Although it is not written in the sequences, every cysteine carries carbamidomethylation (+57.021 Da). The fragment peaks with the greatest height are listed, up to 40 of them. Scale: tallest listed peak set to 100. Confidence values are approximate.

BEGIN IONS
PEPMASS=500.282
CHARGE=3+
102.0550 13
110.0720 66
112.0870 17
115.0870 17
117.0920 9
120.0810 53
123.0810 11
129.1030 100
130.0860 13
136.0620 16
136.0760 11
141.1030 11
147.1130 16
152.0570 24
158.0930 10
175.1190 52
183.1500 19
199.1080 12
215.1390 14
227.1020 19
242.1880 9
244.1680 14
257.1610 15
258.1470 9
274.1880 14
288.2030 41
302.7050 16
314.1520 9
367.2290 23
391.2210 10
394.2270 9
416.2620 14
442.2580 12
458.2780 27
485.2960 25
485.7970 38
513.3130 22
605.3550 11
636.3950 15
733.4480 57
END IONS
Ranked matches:
  KLS[Phospho]FPLPHRVPK - almost certain
Formula: C68H112N19O17P
Matched intensity: 47%
Source protein: 60S ribosomal protein L20 (NCU08389, V5IQT8)
Protein positions: 147-158
Precursor neutral mass: 1497.824 Da
Order not fixed by the main ion series: K1-L2, S3-L6, H8-V10
Peak annotations:
* 147.1130 = y1
* 244.1680 = y2
* 636.3950 = y5
* 733.4480 = y6
* 367.2290 = y6++
* 242.1880 = b2
* 129.1030 = y1-H2O
* 130.0860 = y1-NH3
* 458.2780 = b4-H3PO4
* 391.2210 = int(PHR)
* 110.0720 = immonium H
* 112.0870 = immonium R-NH3
* 120.0810 = immonium F

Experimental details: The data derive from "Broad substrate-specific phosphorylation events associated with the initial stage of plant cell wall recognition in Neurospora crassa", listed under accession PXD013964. The sample derives from Neurospora crassa. The sample: strain: FGSC 2489; genotype: wild type; medium: Vogel's salts, pre-grown on 2% sucrose; treatment: D-xylose; dose: 2 mM; time: 2 minute; extract: IMAC phosphopeptide enrichment. Digestion was done with trypsin. The instrument used was Q Exactive.